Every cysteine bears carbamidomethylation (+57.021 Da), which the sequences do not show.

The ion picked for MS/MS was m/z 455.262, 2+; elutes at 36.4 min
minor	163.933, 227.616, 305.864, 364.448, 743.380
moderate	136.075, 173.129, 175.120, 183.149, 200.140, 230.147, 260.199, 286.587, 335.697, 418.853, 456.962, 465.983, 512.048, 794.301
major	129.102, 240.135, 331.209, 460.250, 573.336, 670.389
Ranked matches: {"(-17.03)-QKPIEGVR": 0.99}
PTMs: cyclisation to pyroglutamate on the N-terminus
Theoretical neutral mass: 908.5080 Da
Backbone bonds with an ion: 5 of 7
Source protein: Iron-sulfur cluster transfer protein NUBPL (Nubpl, Q9CWD8)
Residues: 60-67
Taxon: Mus musculus
Annotation: 175.120 is y1 | 240.135 is b2 | 331.209 is y3 | 335.697 is y6 2+ | 460.250 is y4 | 573.336 is y5 | 670.389 is y6

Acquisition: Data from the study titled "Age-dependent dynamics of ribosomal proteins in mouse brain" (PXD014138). Species sampled: Mus musculus. Experimental condition: strain: CD-1 IGS. Enzyme used for proteolysis: trypsin. For these measurements the instrument was Orbitrap Fusion.